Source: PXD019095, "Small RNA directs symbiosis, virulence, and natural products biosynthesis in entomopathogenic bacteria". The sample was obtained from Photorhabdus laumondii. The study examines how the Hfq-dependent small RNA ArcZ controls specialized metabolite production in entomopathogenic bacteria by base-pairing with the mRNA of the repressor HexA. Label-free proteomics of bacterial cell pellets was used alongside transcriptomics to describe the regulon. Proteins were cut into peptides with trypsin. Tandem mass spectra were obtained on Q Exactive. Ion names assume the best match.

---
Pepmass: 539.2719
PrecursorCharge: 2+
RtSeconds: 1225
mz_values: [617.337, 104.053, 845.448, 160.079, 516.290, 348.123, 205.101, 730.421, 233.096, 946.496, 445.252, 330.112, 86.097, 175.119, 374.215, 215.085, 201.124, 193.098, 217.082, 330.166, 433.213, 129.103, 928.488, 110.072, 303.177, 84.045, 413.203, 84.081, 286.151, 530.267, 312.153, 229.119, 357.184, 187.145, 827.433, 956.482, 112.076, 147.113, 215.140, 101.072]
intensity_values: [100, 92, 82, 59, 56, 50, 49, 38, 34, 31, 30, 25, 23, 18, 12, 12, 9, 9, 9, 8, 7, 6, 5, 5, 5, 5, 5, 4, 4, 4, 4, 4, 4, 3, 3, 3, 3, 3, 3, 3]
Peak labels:
617.337: y6
104.053: immonium M
845.448: y8
516.290: y5
348.123: b3
205.101: a2
730.421: y7
233.096: b2
946.496: y9
445.252: y4
330.112: b3-H2O
86.097: immonium L/I
175.119: y1
374.215: y3
215.085: b2-H2O
201.124: int DL-CO
217.082: int TD
330.166: int TDL
928.488: y9-H2O
303.177: y2
84.045: immonium Q-NH3
286.151: y2-NH3
530.267: precursor-H2O++
312.153: int TDL-H2O
229.119: int DL
187.145: int LT-CO
827.433: y8-H2O
215.140: int LT
101.072: immonium Q
Best hit: MTDLTAAAQR (very strong)
Calculated monoisotopic mass: 1076.5284 Da
Mass error: +0.7 ppm
Intensity explained: 87%
Cleavages seen: 9 of 9
Precursor neutral mass: 1076.529 Da
Order not fixed by the main ion series: none